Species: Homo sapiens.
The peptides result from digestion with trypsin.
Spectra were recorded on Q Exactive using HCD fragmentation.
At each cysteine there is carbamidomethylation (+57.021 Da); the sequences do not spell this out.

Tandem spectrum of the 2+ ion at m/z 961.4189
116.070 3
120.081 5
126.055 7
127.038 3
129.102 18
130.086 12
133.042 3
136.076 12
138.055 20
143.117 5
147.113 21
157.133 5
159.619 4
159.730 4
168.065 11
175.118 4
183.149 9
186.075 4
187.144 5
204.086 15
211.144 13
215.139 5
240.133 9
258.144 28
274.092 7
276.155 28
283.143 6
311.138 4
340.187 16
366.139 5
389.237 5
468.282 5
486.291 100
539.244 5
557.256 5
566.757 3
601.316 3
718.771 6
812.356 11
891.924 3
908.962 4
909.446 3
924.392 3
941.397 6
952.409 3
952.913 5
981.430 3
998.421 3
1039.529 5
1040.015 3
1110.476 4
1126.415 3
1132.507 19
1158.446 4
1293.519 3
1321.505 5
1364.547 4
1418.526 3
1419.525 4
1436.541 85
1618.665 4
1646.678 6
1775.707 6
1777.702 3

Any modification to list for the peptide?
No, nothing to report.

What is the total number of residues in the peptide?
It has 15 residues.

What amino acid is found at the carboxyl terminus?
K = lysine.

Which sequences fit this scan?
YFTREDEGCYDPLEK
Match confidence: high, 99%
Not ruled out: nothing close

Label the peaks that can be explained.
120.081 Imm-F, 129.102 y1-H2O, 130.086 y1-NH3, 133.042 Imm-C(cam), 136.076 Imm-Y, 147.113 y1, 183.149 int(PL-CO), 211.144 int(PL), 258.144 y2-H2O, 276.155 y2, 283.143 a2, 311.138 b2, 340.187 int(PLE), 389.237 y3, 468.282 y4-H2O, 486.291 y4, 601.316 y5, 718.771 b11 2+, 812.356 b6, 941.397 b7, 952.409 precursor-H2O 2+, 952.913 precursor-NH3 2+, 981.430 y8, 998.421 b8, 1110.476 y9, 1158.446 b9, 1293.519 a10, 1321.505 b10, 1418.526 b11-H2O, 1419.525 b11-NH3, 1436.541 b11, 1646.678 b13, 1775.707 b14

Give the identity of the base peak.
Assignment for m/z 486.291: y4, i.e. the last 4 residues (PLEK), charge 1+.

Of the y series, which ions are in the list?
y1, y2, y3, y4, y5, y8 and y9.